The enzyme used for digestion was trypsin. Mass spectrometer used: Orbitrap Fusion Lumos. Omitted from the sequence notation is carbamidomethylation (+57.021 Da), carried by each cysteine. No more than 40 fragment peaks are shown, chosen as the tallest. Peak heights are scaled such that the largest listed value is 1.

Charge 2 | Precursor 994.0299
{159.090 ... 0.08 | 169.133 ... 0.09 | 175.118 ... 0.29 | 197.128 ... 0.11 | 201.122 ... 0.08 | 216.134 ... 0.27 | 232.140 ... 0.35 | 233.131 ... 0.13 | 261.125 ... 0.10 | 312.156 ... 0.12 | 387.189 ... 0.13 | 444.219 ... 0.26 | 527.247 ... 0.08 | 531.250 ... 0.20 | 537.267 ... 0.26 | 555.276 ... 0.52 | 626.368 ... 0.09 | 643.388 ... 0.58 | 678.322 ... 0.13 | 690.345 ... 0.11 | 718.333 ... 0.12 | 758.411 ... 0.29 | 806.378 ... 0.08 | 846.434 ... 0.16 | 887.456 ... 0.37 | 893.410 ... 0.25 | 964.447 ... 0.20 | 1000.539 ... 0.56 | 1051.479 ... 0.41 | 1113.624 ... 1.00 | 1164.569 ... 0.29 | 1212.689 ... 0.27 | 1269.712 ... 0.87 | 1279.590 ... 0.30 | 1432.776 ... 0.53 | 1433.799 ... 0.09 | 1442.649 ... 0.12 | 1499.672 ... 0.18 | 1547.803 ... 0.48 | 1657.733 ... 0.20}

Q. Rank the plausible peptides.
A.
1. [Gln->pyro-Glu]-QISKDYGVLLEDQGVALR [almost certain, 99%]

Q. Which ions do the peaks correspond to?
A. y1 (175.12); a2 (197.13); internal IS (201.12); internal SK (216.13); b3 (312.16); b5-18 (537.27); b5 (555.28); y6 (643.39); a6 (690.35); b6 (718.33); y7 (758.41); y8 (887.46); y9 (1000.54); y10 (1113.62); y11 (1212.69); y12 (1269.71); y13 (1432.78); y14 (1547.80)

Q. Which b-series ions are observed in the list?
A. b3, b5 and b6.

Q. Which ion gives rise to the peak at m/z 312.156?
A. For m/z 312.156, the assignment is b3: the first 3 residues (QIS), charge 1+.